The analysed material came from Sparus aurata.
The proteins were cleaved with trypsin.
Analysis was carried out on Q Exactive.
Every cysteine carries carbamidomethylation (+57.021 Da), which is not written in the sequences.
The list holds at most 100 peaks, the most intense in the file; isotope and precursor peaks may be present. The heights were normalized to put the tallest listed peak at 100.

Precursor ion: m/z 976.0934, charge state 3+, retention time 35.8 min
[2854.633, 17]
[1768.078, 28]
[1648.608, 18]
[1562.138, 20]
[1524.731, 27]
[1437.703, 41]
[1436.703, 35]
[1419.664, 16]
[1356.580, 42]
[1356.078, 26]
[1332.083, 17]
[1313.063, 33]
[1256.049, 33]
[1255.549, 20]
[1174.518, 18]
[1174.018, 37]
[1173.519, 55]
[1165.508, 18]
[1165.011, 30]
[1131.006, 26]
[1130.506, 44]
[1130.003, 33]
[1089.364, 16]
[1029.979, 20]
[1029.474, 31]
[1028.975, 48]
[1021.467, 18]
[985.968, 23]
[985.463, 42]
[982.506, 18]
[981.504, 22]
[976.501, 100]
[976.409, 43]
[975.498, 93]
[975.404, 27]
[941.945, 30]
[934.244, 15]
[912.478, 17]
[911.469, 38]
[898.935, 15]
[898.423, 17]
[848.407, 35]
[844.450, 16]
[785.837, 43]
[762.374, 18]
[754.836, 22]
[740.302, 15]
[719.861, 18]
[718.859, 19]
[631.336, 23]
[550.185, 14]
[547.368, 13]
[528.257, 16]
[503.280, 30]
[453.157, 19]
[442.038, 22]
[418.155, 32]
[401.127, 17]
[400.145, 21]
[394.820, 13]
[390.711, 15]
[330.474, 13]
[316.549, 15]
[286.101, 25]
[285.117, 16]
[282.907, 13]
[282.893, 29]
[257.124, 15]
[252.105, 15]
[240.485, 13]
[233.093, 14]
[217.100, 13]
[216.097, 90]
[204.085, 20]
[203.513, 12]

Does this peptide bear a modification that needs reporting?
No, none.

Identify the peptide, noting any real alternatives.
NTSDYSSDSSSTGNSPETQHNVQNLEK (99%)

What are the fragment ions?
503.280 [y4]; 631.336 [y5]; 844.450 [y7]; 981.504 [y8]; 1436.703 [y12]; 718.859 [y12^2+]; 762.374 [y13^2+]; 898.423 [y16^2+]; 941.945 [y17^2+]; 985.463 [y18^2+]; 1028.975 [y19^2+]; 1130.003 [y21^2+]; 1173.519 [y22^2+]; 1356.078 [y25^2+]; 216.097 [b2]; 418.155 [b4]; 1165.011 [y22-17^2+]; 285.117 [b3-18]; 286.101 [b3-17]; 400.145 [b4-18]; 401.127 [b4-17]; 252.105 [HN internal]; 453.157 [SDYS internal]; 217.100 [b2 iso1]; 982.506 [y8 iso1]; 985.968 [y18^2+ iso1]; 1029.474 [y19^2+ iso1]; 1029.979 [y19^2+ iso2]; 1130.506 [y21^2+ iso1]; 1131.006 [y21^2+ iso2]; 1165.508 [y22-17^2+ iso1]; 1174.018 [y22^2+ iso1]; 1174.518 [y22^2+ iso2]; 1356.580 [y25^2+ iso1]; 1437.703 [y12 iso1]

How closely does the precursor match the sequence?
The m/z should be 976.0905 in theory, so the error is +3.0 ppm.